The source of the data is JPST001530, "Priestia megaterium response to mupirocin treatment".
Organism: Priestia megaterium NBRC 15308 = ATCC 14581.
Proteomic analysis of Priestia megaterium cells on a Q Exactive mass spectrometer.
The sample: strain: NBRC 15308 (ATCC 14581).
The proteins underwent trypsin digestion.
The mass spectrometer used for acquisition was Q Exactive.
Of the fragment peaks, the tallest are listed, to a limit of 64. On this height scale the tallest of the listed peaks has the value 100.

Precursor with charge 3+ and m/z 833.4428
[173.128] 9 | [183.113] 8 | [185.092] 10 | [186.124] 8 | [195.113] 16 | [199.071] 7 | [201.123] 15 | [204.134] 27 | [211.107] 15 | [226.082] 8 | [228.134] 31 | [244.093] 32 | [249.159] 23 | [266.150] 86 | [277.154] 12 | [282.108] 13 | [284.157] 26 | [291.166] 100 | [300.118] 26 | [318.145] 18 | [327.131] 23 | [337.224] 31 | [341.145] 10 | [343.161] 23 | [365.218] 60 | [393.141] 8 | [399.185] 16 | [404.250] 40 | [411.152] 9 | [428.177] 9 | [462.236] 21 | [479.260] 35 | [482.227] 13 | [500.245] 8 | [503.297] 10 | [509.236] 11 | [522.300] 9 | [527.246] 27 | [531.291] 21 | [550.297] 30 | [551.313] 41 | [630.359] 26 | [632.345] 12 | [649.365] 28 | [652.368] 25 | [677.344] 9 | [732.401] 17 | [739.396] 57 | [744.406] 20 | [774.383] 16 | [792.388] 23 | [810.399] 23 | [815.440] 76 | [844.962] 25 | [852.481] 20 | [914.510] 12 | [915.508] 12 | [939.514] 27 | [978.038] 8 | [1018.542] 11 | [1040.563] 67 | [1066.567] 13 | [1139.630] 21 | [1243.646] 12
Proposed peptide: VQDTTPPAPPAVNAVTSLSTFISGK (prob. 0.50); VQDTTPPAPPAVNAVTSLSTFLSGK (prob. 0.50)
The sequence fits with Ile and with Leu.
Annotation for the leading candidate:
- 291.166: y3+
- 266.150: internal PPA
- 1040.563: y10+
- 365.218: internal PPAV
- 739.396: y7+
- 551.313: y5+
- 404.250: y4+
- 479.260: internal PPAVN
- 228.134: b2+
- 550.297: internal PPAVNA
- 204.134: y2+
- 939.514: y9+
- 527.246: b5-H2O+
- 652.368: y6+
- 844.962: y17++
- 343.161: b3+
- 810.399: b8+
- 792.388: b8-H2O+
- 531.291: internal PPAPPA
- 1139.630: y11+
- 852.481: y8+
- 211.107: b2-NH3+
- 186.124: y2-H2O+